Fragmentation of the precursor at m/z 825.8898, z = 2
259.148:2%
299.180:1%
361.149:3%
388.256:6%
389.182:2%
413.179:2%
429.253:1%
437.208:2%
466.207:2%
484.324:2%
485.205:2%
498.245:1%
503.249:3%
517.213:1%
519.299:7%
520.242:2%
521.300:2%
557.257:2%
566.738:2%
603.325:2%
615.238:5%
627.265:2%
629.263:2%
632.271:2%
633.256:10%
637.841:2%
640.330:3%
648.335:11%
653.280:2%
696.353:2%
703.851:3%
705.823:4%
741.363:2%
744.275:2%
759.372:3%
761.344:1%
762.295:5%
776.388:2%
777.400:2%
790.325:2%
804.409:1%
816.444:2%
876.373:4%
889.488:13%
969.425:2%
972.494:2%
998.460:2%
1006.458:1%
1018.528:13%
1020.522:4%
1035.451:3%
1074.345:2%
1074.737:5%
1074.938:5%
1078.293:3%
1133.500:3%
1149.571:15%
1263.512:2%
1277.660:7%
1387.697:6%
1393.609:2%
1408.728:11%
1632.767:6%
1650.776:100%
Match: DEEKMEIQEMQLK (low, 50%); DEEKMELQEMQLK (low, 45%)
These differ only by I and L, which have the same mass.
Neutral mass: 1649.765 Da
Ions assigned, taking the likeliest candidate:
m/z 388.256: y3
m/z 519.299: y4
m/z 566.738: b9 2+
m/z 615.238: b5-H2O
m/z 632.271: b10 2+
m/z 633.256: b5
m/z 648.335: y5
m/z 703.851: y11 2+
m/z 744.275: b6-H2O
m/z 759.372: y6-NH3
m/z 762.295: b6
m/z 776.388: y6
m/z 889.488: y7
m/z 1018.528: y8
m/z 1149.571: y9
m/z 1263.512: b10
m/z 1277.660: y10
m/z 1650.776: precursor

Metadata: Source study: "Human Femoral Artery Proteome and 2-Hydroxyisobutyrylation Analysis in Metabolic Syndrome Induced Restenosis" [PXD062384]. Sample source (organism): Homo sapiens. Digested with trypsin. The instrument was timsTOF Pro. Peaks come from MaxQuant's processed lists, in which most multiply charged fragments are given as 1+.